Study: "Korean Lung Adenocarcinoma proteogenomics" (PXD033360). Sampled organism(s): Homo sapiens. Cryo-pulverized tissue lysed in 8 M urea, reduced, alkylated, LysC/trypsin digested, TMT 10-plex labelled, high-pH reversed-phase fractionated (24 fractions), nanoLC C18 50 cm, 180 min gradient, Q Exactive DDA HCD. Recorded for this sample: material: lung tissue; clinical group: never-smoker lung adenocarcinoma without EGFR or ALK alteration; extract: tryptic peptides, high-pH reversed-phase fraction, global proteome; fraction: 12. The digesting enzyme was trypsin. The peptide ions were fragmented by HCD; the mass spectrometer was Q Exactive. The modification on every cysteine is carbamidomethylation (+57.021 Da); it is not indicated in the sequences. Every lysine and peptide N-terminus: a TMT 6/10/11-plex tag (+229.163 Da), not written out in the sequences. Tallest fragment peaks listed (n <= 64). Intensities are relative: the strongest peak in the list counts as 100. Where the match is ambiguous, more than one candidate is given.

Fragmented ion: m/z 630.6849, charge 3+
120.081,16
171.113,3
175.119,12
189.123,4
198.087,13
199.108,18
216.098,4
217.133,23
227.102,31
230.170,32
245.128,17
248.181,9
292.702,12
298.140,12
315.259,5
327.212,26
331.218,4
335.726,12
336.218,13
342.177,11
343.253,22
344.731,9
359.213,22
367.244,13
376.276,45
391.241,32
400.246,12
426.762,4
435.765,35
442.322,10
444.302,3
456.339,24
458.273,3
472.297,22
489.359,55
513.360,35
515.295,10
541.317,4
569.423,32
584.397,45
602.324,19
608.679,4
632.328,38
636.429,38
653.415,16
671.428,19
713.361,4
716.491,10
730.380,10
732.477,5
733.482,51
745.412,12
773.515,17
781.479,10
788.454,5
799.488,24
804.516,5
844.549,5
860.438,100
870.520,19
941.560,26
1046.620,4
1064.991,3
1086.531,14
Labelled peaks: y(1) +K (376.276), y(2) +L (489.359), y(3) +F (636.429), y(4) +P (733.482), y(4)++ (367.244), y(5) +A (804.516), b(1) +E (359.213), b(2) +I (472.297), b(3) +C (632.328), b(4) +L (745.412), b(5) +D (860.438), b(7) +PE (1086.531), y(6)-H2O++ (458.273), a(1) (331.218), a(2) (444.302), internal PEA (298.140), F immonium (120.081), cleaved tag (230.170)
Matches:
* EICLDPEAPFLK (0.99)
Calculated mass: 1889.0374 Da
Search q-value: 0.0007
Protein's organism: Homo sapiens
Residues whose order the peaks leave open: P6-E7